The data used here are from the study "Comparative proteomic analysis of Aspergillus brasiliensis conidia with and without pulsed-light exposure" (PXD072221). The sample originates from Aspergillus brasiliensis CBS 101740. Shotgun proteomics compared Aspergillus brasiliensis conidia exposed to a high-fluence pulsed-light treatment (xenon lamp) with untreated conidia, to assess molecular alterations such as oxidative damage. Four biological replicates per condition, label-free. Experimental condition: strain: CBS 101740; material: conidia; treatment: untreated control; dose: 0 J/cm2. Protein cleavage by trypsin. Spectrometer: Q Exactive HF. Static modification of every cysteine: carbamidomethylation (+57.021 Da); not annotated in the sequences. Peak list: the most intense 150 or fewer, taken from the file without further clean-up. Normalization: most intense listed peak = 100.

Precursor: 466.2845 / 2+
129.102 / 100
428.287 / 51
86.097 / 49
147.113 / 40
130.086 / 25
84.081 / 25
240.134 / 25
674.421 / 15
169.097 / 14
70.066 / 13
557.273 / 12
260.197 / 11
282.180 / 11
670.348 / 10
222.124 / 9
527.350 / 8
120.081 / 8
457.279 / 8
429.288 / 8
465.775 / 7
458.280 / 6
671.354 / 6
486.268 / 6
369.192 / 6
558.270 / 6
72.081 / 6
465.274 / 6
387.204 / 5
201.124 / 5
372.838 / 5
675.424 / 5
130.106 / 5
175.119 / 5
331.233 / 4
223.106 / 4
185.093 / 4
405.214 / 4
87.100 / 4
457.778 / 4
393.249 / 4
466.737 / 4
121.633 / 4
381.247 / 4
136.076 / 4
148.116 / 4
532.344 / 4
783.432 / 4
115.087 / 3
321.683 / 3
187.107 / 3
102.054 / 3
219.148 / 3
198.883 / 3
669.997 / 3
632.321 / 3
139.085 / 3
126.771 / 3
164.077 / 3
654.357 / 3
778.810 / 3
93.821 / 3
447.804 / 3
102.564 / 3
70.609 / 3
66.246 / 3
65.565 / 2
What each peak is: 147.113 [y1 +K]; 260.197 [y2 +I]; 331.233 [y3 +A]; 428.287 [y4 +P]; 527.350 [y5 +V]; 674.421 [y6 +F]; 405.214 [b3 +EKF]; 129.102 [y1-H2O]; 130.086 [y1-NH3]; 393.249 [y7-NH3++]; 240.134 [b2-H2O]; 387.204 [b3-H2O]; 486.268 [b4-H2O]; 654.357 [b6-H2O]; 102.054 [a1]; 457.279 [parent-H2O++]; 169.097 [PA internal]; 282.180 [PAI internal]; 381.247 [VPAI internal]; 70.066 [Imm-P]; 72.081 [Imm-V]; 84.081 [Imm-K-NH3]; 86.097 [Imm-L/I]; 120.081 [Imm-F]; 87.100 [Imm-L/I M+1]; 130.106 [y1-H2O M+1]; 148.116 [y1 M+1]; 429.288 [y4 M+1]; 457.778 [parent-H2O++ M+1]; 675.424 [y6 M+1]
Candidates, best first:
* EKFVPAIK [99%]
PTMs: none; Molecular formula: C45H74N10O11; Monoisotopic mass: 930.5539 Da; Mass error: +0.6 ppm; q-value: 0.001; Protein match: Nephrocystin 3-like N-terminal domain-containing protein (ASPBRDRAFT_211648, A0A1L9U3L0); Organism: Aspergillus brasiliensis; Stretches of unproven order: E1-K2